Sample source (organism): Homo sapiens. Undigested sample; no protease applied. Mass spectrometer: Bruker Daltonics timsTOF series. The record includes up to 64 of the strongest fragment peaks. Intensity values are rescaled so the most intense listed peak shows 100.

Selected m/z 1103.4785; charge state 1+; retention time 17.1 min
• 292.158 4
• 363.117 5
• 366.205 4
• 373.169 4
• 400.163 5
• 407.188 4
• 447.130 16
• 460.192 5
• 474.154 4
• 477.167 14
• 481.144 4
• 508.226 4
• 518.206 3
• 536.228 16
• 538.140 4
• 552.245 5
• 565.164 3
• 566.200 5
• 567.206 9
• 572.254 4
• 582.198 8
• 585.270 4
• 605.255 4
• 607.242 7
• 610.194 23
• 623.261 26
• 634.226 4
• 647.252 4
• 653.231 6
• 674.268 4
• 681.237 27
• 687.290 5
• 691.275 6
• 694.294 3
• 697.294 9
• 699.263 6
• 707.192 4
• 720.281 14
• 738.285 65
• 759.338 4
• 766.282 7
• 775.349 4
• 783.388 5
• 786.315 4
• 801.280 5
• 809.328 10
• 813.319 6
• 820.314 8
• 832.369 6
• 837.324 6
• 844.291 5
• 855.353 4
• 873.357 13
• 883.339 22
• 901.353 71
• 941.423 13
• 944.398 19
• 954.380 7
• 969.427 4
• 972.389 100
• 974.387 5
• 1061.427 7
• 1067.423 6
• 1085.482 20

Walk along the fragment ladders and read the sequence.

Neutral precursor mass: 1102.471 Da, from m/z 1103.4785 at charge 1+.

b fragments, read from the N-terminus, starting with one proton (1.007):
b2 292.158: +291.151 = a gap that fits K + Y (order open)
b3 407.188: +115.030 = D
b4 536.228: +129.040 = E
b5 623.261: +87.033 = S
b6 738.285: +115.024 = D
b7 901.353: +163.068 = Y
b8 972.389: +71.036 = A
From the final b ion to the whole peptide (MH+ minus water): 113.08 = L/I

The steps fix (291.151 Da)DESDYAL, where a mass stands for residues that they leave open. Mass does not tell L from I, so L stands for either.

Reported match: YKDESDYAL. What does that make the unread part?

291.151: YK, 291.158 by calculation
Peptide mass: 1102.482 Da (calculated).

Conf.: 0.99
Annotation: b8 972.389 | b7 901.353 | b6 738.285 | b5 623.261 | b7-H2O 883.339 | p-H2O 1085.482 | a8 944.398 | b4 536.228 | internal DESD 447.130 | b6-H2O 720.281 | a7 873.357 | y6 697.294 | b8-H2O 954.380 | internal KDES 460.192 | b3 407.188 | y3 366.205 | internal KDE 373.169 | b2 292.158 | b5-H2O 605.255